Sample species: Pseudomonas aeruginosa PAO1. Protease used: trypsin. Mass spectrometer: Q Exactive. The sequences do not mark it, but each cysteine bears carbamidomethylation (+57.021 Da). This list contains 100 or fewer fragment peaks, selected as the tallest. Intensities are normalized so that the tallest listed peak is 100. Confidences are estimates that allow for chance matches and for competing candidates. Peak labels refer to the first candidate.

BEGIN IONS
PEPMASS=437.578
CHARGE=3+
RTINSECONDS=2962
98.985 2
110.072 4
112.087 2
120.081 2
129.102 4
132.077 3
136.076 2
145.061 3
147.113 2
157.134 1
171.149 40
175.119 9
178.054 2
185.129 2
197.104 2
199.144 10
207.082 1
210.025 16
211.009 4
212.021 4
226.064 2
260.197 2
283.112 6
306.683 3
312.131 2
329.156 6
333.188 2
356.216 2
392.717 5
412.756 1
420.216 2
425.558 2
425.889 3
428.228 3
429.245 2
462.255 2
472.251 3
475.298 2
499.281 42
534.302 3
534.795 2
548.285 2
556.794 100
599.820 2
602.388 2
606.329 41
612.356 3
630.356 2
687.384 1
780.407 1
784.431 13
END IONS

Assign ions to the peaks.
175.12 y1
333.19 y3
630.36 y6
687.38 y7
784.43 y8
392.72 y8 2+
499.28 y10 2+
556.79 y11 2+
606.33 y12 2+
199.14 b2
429.25 y4-NH3
462.26 y9-NH3 2+
548.29 y11-NH3 2+
171.15 a2
329.16 internal DGR
428.23 internal VDGR
112.09 R-NH3 immonium

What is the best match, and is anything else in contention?
VVDGRPGPSLGTR (prob. 99%)

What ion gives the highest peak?
Identity of m/z 556.794: y11 2+ - the last 11 residues (DGRPGPSLGTR), charge 2+.

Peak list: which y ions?
y1, y3, y6, y7, y8, y10, y11 and y12.